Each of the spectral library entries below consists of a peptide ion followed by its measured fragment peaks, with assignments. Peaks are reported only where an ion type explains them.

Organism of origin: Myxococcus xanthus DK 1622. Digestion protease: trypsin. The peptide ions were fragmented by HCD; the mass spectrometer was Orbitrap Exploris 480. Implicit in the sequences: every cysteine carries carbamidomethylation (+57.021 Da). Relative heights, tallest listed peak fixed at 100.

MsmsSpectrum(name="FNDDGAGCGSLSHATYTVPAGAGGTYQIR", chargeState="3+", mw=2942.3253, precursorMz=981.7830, mz=[262.119, 297.156, 377.147, 492.172, 545.785, 595.324, 737.290, 745.806, 794.415, 827.339, 865.453, 868.852, 877.857, 918.389, 922.475, 925.449, 927.395, 993.507, 1073.539, 1090.564, 1162.569, 1189.627, 1226.587, 1290.691, 1341.634, 1453.756, 1554.780, 1835.767, 1853.790], height=[5, 3, 4, 3, 46, 3, 2, 3, 11, 2, 3, 13, 4, 4, 15, 2, 3, 9, 2, 100, 3, 4, 3, 5, 4, 2, 3, 5, 9], ann=["b2", "int(PAGA)", "b3", "b4", "y11^2+", "y12^2+", "b15-NH3^2+", "b15^2+", "y7", "b16^2+", "y8", "b17-H2O^2+", "b17^2+", "b18-H2O^2+", "y9", "y18^2+", "b18^2+", "y10", "y11-NH3", "y11", "y23^2+", "y12", "y25^2+", "y13", "y27^2+", "y14", "y15", "b18-H2O", "b18"])
Match confidence: 0.99

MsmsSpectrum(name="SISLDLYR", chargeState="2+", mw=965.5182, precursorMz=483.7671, mz=[270.145, 288.156, 316.151, 321.157, 338.182, 451.267, 549.269, 566.294, 679.378, 766.410], height=[3, 4, 3, 3, 2, 11, 1, 17, 10, 100], ann=["b3-H2O", "b3", "int(SLD)", "y2-NH3", "y2", "y3", "y4-NH3", "y4", "y5", "y6"])
Match confidence: 0.99

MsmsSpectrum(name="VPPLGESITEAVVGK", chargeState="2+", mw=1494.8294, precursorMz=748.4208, mz=[294.183, 303.204, 308.198, 379.272, 407.265, 473.308, 494.264, 650.362, 698.888, 703.405, 816.476, 903.515, 1032.563, 1089.584, 1094.573, 1193.645, 1202.658, 1299.716], height=[3, 6, 2, 2, 3, 2, 2, 12, 100, 3, 2, 3, 2, 9, 6, 5, 4, 45], ann=["b3", "y3", "int(PPL)", "a4", "b4", "y5", "int(PPLGE)", "y13^2+", "y14^2+", "y7", "y8", "y9", "y10", "y11", "b11", "b12", "y12", "y13"])
Match confidence: 0.99

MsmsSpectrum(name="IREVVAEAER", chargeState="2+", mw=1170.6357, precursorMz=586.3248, mz=[253.166, 304.163, 375.197, 504.237, 575.280, 577.814, 674.352, 773.406, 797.452, 868.485, 902.464], height=[83, 48, 63, 45, 65, 100, 69, 58, 68, 43, 95], ann=["b2-NH3", "y2", "y3", "y4", "y5", "prec-NH3^2+", "y6", "y7", "b7", "b8", "y8"])
Match confidence: 0.99

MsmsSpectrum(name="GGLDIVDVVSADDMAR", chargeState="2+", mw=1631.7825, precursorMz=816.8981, mz=[258.146, 286.140, 315.167, 325.148, 328.187, 343.161, 377.198, 427.254, 428.250, 438.233, 456.246, 492.225, 527.316, 555.314, 607.254, 642.343, 652.331, 670.342, 678.285, 741.417, 751.400, 765.319, 769.407, 846.369, 864.388, 868.472, 963.455, 1060.462, 1078.484, 1177.552, 1290.629], height=[2, 4, 3, 3, 4, 64, 10, 2, 29, 3, 27, 11, 9, 12, 6, 3, 5, 10, 18, 4, 4, 69, 14, 2, 79, 3, 31, 3, 100, 96, 12], ann=["int(VSA)", "int(GLD)", "a4", "b4-H2O", "int(DIV)", "b4", "y3", "int(IVDV)", "a5", "b5-H2O", "b5", "y4", "a6", "b6", "y5", "a7", "b7-H2O", "b7", "y6", "a8", "b8-H2O", "y7", "b8", "y8-H2O", "y8", "b9", "y9", "y10-H2O", "y10", "y11", "y12"])
Match confidence: 0.99